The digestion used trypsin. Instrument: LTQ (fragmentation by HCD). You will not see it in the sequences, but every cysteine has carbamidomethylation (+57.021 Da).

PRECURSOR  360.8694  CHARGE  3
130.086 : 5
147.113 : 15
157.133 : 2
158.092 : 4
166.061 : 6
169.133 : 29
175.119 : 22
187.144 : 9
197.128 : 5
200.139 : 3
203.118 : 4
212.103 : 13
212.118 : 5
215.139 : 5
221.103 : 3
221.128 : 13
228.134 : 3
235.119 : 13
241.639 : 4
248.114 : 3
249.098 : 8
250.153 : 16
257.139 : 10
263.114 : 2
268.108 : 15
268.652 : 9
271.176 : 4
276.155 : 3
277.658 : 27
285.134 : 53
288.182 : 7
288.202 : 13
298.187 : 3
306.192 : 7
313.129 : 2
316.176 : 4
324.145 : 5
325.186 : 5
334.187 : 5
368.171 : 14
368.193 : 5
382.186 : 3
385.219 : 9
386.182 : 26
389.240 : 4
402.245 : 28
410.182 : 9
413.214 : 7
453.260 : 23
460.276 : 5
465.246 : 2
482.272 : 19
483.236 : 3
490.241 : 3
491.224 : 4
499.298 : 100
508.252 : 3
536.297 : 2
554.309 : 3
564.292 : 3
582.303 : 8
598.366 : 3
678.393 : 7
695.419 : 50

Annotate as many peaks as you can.
158.092  y(1)-17
169.133  internal-PV-28
175.119  y(1)
197.128  internal-PV
200.139  internal-NL-28
212.103  internal-PN
221.128  a(2)
228.134  internal-NL
235.119  internal-HP
241.639  y(4)-17^2
250.153  y(4)^2
257.139  internal-FH-28
271.176  y(2)-17
285.134  internal-FH
288.202  y(2)
325.186  internal-PNL
334.187  internal-HPV
368.171  b(3)-18
382.186  internal-FHP
385.219  y(3)-17
386.182  b(3)
402.245  y(3)
482.272  y(4)-17
483.236  b(4)
499.298  y(4)
554.309  a(5)
564.292  b(5)-18
582.303  b(5)
598.366  y(5)
678.393  y(6)-17
695.419  y(6)

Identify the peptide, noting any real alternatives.
TFHPVPNLR
How sure: very high, 99%
Competing matches: nothing close

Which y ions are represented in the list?
y1, y2, y3, y4, y5 and y6.

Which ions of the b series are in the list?
b3, b4 and b5.